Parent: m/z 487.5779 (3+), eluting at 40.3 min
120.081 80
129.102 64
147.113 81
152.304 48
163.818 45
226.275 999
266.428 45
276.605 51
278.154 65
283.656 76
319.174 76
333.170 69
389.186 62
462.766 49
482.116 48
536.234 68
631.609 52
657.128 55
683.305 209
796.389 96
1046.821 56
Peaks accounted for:
- 120.081: imm F
- 129.102: y1-H2O
- 147.113: y1
- 278.154: y2
- 333.170: b6^2
- 389.186: y3-H2O
- 536.234: y4
- 683.305: y5
- 796.389: y6
Match: HKQEAALFEEMK, 90%
Monoisotopic mass: 1459.7129 Da
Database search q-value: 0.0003
Source protein: Signal recognition particle 54 kDa protein (CHLRE_13g569200v5, A8HS79)
Position in protein: 199-210
Protein's organism: Chlamydomonas reinhardtii
Stretches of unproven order: H1-A6

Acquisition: Organisms in this study: Synechocystis sp. PCC 6803 and Chlamydomonas reinhardtii. Conditions of this sample: extract: co-immunoprecipitation eluate, in-gel trypsin digest. Digest: trypsin. The data were collected using HCD fragmentation.